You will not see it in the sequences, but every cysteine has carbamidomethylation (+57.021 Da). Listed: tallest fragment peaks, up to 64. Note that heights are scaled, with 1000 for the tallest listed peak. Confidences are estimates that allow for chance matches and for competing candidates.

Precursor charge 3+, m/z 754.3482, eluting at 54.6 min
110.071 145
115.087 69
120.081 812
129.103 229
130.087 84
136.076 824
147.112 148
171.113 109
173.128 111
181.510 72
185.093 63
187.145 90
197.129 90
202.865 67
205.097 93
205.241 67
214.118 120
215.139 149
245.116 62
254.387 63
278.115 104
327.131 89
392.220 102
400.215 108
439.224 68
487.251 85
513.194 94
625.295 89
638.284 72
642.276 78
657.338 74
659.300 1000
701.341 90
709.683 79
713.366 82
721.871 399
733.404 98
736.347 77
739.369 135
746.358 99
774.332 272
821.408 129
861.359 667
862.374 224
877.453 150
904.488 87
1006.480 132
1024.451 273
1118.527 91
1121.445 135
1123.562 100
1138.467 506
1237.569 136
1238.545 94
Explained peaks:
120.081,F immonium
129.103,y1-H2O
130.087,y1-NH3
136.076,Y immonium
147.112,y1
171.113,internal LG
187.145,a2
197.129,b2-H2O
205.097,internal GF
214.118,internal VN
215.139,b2
245.116,y2-NH3
278.115,internal NY
327.131,internal DPN
400.215,b4
487.251,b5
513.194,internal PNDAD
642.276,y6-NH3
659.300,y6
774.332,y7
861.359,y8
877.453,b9
1121.445,y10-NH3
1138.467,y10
Peptide: ITGQSLGYGFVNYSDPNDADK - high, 90%
Precursor error: -2.5 ppm; Cleavages seen: 9 of 20; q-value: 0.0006

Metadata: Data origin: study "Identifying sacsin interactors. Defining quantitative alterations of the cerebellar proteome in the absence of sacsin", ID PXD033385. Species listed for the study: Homo sapiens and Mus musculus. Sample details: strain: C57BL/6; material: cerebellum; genotype: wild type; extract: whole tissue lysate (8 M urea); method: Orbitrap Exploris 480. enzyme=trypsin. The fragments were produced by HCD.